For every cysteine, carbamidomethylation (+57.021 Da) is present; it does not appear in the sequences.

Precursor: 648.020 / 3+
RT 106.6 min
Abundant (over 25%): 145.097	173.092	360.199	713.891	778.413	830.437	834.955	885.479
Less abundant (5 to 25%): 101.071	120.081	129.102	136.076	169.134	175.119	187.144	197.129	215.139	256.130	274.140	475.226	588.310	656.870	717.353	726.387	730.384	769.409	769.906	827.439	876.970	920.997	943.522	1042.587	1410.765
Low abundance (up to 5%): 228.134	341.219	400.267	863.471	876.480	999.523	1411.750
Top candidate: TATIENNRVILEIDNAR
Posterior probability: 0.99
PTMs: none
Theoretical neutral mass: 1941.0280 Da
Intensity explained: 87%
Cleavages seen: 14 of 16
Protein: Keratin, type I cytoskeletal 13 (KRT13, P13646)
Residues: 168-184
Species: Homo sapiens
Assigned peaks: 885.48 = y15++; 778.41 = y13++; 145.10 = a2+; 834.96 = y14++; 173.09 = b2+; 830.44 = y7+; 360.20 = y3+; 713.89 = y12++; 717.35 = y6+; 187.14 = internal TI-CO; 588.31 = y5+; 769.91 = y13-NH3++; 256.13 = b3-H2O+; 943.52 = y8+; 175.12 = y1+; 274.14 = b3+; 475.23 = y4+; 921.00 = y16++; 769.41 = y13-H2O++; 215.14 = internal TI; 876.97 = y15-NH3++; 1042.59 = y9+; 197.13 = internal TI-H2O; 656.87 = y11++; 999.52 = b9+; 876.48 = y15-H2O++

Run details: The sample was prepared from Homo sapiens. Sample details: material: stimulated saliva; extract: LysC and trypsin digest; method: nano-LC C18 reversed phase, Q Exactive HF, top12 DDA HCD. Note that fragmentation was by HCD.